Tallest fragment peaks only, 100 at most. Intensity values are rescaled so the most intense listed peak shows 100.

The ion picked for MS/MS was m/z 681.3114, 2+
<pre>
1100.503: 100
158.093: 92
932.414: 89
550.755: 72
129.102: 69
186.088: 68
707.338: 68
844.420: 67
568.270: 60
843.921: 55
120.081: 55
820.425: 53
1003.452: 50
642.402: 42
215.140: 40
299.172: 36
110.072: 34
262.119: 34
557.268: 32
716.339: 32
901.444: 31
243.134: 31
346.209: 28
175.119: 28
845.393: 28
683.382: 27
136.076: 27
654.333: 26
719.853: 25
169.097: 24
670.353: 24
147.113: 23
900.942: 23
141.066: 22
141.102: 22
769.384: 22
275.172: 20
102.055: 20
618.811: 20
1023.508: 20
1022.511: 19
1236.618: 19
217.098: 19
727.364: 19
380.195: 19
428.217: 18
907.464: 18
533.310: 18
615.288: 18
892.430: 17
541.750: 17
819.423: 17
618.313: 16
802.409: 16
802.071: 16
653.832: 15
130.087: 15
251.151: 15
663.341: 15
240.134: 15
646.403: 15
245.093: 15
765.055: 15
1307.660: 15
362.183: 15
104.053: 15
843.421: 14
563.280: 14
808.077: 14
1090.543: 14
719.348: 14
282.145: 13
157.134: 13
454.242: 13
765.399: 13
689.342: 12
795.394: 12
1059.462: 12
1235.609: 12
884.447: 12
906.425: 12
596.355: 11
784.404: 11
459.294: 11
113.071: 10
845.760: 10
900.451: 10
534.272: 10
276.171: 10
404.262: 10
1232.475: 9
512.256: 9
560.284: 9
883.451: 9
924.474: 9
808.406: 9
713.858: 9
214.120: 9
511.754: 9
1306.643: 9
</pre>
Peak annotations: 175.119 is y1+; 615.288 is y4+; 716.339 is y5+; 932.414 is y7+; 1003.452 is y8+; 1100.503 is y9+; 550.755 is y9++; 262.119 is b2+; 158.093 is y1-NH3+; 541.750 is y9-H2O++; 245.093 is b2-NH3+; 102.055 is immonium E; 120.081 is immonium F; 136.076 is immonium Y
Assignment: FNPASETYNYR - high
Calculated monoisotopic mass: 1360.6048 Da; Precursor mass error: +2.5 ppm; Share of listed intensity explained: 27%; Bond coverage: 6 of 10; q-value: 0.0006; Precursor neutral mass: 1360.608 Da; Order taken from the database: F1-N2, S5-E6, Y8-Y10
Likely co-fragmented peptide: NALEIDANNKVVMAGGVDSHSHIAGAK, 4+, precursor 680.35. Ions: 147.113 is y1+; 186.088 is b2+; 275.172 is y3+; 299.172 is b3+; 346.209 is y4+; 428.217 is b4+; 459.294 is y5+; 596.355 is y6+; 683.382 is y7+; 727.364 is b7+; 1235.609 is y13+

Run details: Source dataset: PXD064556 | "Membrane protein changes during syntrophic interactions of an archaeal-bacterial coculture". Organisms in this study: Nitratidesulfovibrio vulgaris str. Hildenborough and Methanococcus maripaludis S2. The sample: treatment: monoculture; material: whole cells; medium: CCMA medium, anaerobic, 37 °C; time: stationary phase. Digestion: trypsin. Acquired on Orbitrap Exploris 480 with HCD.